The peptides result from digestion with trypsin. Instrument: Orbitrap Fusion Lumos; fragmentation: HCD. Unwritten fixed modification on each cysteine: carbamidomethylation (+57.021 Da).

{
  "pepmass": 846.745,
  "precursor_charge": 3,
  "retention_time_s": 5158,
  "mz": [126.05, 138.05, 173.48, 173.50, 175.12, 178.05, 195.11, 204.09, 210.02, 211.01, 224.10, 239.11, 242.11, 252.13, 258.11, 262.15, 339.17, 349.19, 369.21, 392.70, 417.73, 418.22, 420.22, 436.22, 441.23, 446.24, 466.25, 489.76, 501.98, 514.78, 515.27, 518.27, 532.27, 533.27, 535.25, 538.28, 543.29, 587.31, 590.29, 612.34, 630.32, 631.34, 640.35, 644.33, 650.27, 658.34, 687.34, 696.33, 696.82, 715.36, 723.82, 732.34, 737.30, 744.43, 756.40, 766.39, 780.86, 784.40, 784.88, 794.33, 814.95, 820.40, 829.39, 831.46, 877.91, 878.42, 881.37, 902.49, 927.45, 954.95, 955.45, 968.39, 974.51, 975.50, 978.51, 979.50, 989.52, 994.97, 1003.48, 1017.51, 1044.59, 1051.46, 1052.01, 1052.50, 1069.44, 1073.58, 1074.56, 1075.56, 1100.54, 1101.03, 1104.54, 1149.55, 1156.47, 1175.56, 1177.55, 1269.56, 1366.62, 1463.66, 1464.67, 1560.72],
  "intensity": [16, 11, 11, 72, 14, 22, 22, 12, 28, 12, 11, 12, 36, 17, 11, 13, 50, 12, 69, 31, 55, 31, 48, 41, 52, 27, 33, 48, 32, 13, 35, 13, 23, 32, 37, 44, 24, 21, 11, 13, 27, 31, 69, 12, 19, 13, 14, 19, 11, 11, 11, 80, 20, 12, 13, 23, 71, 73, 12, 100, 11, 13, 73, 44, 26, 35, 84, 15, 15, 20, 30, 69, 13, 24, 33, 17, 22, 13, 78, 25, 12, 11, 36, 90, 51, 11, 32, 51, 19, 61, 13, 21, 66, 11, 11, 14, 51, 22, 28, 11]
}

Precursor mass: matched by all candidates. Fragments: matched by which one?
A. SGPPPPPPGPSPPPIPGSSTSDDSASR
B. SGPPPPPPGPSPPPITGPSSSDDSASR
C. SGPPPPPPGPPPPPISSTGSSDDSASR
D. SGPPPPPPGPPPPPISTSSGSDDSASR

Choose D, SGPPPPPPGPPPPPISTSSGSDDSASR.

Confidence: near certain
Fragment annotation: 794.33 [y8]; 881.37 [y9]; 732.34 [y15^2]; 1003.48 [y21^2]; 784.40 [b9]; 829.39 [y17^2]; 780.86 [y16^2]; 968.39 [y10]; 1156.47 [y12]; 1069.44 [y11]; 1075.56 [b12]; 1366.62 [y14]; 339.17 [b4]; 420.22 [y4]; 436.22 [b5]; 535.25 [y5]; 242.11 [b3]; 1052.01 [y22^2]; 878.42 [y18^2 13C]; 978.51 [b11]; 533.27 [b6]; 955.45 [y20^2 13C]; 1464.67 [y15 13C]; 630.32 [b7]; 446.24 [int PPPPG]; 877.91 [y18^2]; 543.29 [int PPPPPG]; 766.39 [b9-H2O]; 1463.66 [y15]; 195.11 [int PP]; 954.95 [y20^2]; 737.30 [y7]; 650.27 [y6]; 1100.54 [y23^2]; 252.13 [int GPP]; 175.12 [y1]; 1269.56 [y13]; 262.15 [y2]; 994.97 [y21-NH3^2]; 756.40 [a9]; 349.19 [int GPPP]; 224.10 [b3-H2O]; 723.82 [y15-NH3^2]; 1560.72 [y16]